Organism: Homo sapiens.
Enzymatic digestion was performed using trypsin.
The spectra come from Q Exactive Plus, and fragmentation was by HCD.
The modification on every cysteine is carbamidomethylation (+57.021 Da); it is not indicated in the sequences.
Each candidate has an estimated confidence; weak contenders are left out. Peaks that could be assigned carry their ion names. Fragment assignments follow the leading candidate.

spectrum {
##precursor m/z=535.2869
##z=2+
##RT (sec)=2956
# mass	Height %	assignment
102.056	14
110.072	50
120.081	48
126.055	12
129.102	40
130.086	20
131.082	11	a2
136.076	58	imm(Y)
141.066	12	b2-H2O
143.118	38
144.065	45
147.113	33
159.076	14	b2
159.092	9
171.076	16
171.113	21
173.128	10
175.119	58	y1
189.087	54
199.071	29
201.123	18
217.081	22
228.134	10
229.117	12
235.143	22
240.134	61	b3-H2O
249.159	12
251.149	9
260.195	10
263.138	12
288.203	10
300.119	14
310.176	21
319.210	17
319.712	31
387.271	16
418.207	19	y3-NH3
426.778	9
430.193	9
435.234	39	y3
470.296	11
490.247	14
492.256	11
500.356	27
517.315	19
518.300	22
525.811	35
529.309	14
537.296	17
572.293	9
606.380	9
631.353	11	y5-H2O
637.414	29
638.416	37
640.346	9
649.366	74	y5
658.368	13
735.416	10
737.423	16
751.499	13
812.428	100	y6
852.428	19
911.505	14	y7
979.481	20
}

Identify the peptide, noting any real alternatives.
GTVYLTPYR
Chance of being right: 0.99

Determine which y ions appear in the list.
y1, y3, y5, y6 and y7.